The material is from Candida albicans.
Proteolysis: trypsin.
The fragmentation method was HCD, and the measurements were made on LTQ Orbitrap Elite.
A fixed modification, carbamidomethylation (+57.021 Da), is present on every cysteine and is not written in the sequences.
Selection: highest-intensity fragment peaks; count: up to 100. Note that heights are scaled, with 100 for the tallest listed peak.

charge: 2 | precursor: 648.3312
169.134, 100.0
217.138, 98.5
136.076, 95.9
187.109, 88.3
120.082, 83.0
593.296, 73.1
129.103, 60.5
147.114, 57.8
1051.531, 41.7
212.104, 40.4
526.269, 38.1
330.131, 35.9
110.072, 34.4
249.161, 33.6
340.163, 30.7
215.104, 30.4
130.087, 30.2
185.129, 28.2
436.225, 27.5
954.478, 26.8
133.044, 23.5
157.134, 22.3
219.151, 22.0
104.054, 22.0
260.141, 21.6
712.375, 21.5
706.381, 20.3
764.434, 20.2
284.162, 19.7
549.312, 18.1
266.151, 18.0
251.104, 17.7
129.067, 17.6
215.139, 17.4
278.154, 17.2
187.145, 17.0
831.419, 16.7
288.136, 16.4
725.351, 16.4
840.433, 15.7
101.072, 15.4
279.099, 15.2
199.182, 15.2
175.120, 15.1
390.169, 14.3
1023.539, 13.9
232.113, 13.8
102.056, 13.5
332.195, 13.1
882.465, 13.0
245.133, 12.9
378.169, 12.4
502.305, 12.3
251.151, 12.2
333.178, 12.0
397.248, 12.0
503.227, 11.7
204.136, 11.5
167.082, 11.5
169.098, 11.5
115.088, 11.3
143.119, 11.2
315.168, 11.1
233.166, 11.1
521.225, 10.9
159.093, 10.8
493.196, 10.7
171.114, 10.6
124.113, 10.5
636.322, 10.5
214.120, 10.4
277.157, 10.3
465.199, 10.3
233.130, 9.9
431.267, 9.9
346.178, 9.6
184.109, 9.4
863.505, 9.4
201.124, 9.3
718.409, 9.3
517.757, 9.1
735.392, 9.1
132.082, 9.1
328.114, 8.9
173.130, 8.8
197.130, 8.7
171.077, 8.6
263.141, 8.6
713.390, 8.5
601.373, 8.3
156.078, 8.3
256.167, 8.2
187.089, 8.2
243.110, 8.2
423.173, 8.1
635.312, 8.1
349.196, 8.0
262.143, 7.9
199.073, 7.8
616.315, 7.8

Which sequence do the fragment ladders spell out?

The precursor m/z of 648.3312 at charge 2+ translates to a neutral mass of 1294.648 Da.

The y series goes from the C-terminus, and its starting value is water plus a proton (19.018):
y1 147.114: +128.096 = K
y2 278.154: +131.040 = M
y3 349.196: +71.042 = A
y4 436.225: +87.029 = S
y5 549.312: +113.087 = L/I
y6 712.375: +163.063 = Y
y7 840.433: +128.058 = Q
y8 954.478: +114.045 = N
y9 1051.531: +97.053 = P
Spacing between the final y ion and MH+: 244.12 = maybe F + P, or L/I + M; order not shown

So far the sequence reads [244.12]PNQYLSAMK, with masses in place of the unread parts. Each L may be isoleucine.

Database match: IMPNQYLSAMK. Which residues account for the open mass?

244.12: IM, 244.125 by calculation
Total: 1294.641 Da calculated, 1294.648 Da from the precursor.

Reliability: 0.99
Identified fragments:
- 147.114: y_1+ +K
- 278.154: y_2+ +M
- 349.196: y_3+ +A
- 436.225: y_4+ +S
- 549.312: y_5+ +L
- 712.375: y_6+ +Y
- 840.433: y_7+ +Q
- 954.478: y_8+ +N
- 1051.531: y_9+ +P
- 526.269: y_9++
- 245.133: b_2+ +IM
- 129.103: y_1-H2O+
- 130.087: y_1-NH3+
- 266.151: y_5-H2O++
- 517.757: y_9-NH3++
- 217.138: a_2+
- 340.163: int. PNQ
- 503.227: int. PNQY
- 616.315: int. PNQYL
- 101.072: immonium Q
- 104.054: immonium M
- 136.076: immonium Y